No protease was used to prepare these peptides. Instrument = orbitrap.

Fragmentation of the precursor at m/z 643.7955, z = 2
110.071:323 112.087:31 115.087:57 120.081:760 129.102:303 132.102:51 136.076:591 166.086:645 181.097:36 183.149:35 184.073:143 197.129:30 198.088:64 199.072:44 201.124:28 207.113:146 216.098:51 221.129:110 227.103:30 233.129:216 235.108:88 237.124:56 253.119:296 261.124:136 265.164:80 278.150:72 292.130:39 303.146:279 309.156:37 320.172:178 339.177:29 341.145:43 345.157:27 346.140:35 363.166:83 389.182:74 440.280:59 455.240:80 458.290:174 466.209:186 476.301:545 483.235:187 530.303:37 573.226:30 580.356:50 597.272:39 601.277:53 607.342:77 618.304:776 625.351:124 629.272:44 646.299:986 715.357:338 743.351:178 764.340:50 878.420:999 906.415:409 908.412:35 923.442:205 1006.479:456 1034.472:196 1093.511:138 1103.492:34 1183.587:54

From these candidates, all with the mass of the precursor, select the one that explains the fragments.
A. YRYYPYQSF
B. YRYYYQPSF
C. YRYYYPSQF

(A)
Series b and y, matched ions: 8 for A, 6 for B and 5 for C.

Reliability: 99%
Explained peaks: y1 (166.086) | y2 (253.119) | b2 (320.172) | b3 (483.235) | b4 (646.299) | b5 (743.351) | b6 (906.415) | b7 (1034.472) | y2-H2O (235.108) | y3-H2O (363.166) | b2-NH3 (303.146) | b3-NH3 (466.209) | b4-NH3 (629.272) | b8-H2O (1103.492) | a3 (455.240) | a4 (618.304) | a5 (715.357) | a6 (878.420) | a7 (1006.479) | QS-H2O internal (198.088) | QS internal (216.098) | YP-CO internal (233.129) | YP internal (261.124) | YQ internal (292.130) | PYQ internal (389.182) | imm(R-NH3) (112.087) | imm(F) (120.081) | imm(Y) (136.076)